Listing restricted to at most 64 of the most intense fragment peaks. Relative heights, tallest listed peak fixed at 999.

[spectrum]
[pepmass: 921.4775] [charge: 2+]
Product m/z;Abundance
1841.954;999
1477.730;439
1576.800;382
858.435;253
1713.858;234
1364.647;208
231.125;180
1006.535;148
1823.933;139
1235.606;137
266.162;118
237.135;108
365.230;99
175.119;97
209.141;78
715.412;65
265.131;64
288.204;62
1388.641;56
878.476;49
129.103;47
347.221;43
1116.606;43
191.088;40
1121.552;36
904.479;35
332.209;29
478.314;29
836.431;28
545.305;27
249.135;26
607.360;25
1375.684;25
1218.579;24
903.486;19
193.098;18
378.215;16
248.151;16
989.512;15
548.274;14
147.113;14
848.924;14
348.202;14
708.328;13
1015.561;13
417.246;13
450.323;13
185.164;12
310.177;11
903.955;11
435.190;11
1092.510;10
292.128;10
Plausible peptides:
  KHVLENDQYGLQEIR (confidence 99%)
Modified residues: none
Calculated mass: 1840.9432 Da
Precursor error: -1.5 ppm
Matched intensity: 77%
Cleavages seen: 13 of 14
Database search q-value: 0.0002
From protein: Sec-independent protein translocase protein TatB (tatB, A0ABY3YZS1)
Position in protein: 75-89
Taxon: Streptomyces rimosus
Peak identities:
1841.95	p
1477.73	y12
1576.80	y13
1713.86	y14
1364.65	y11
1006.54	y8
1235.61	y10
266.16	b2
237.14	HV internal
365.23	b3
175.12	y1
209.14	HV-CO internal
715.41	y6
288.20	y2
878.48	y7
347.22	b3-H2O
1121.55	y9
478.31	b4
836.43	b7
545.31	y4
249.14	b2-NH3
607.36	b5
1218.58	y10-NH3
248.15	b2-H2O
989.51	y8-NH3
848.92	y14-NH3(2+)
348.20	b3-NH3
417.25	y3
450.32	a4
292.13	QY internal

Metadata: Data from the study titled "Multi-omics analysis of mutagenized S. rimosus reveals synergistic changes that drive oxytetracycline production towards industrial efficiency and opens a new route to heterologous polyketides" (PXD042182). The sample was prepared from Streptomyces rimosus subsp. rimosus. Conditions of this sample: material: cells. Peptides were generated by digestion with trypsin. Instrument | Q Exactive HF. The peak lists were processed by MaxQuant, which moves fragments of known charge to their 1+ m/z.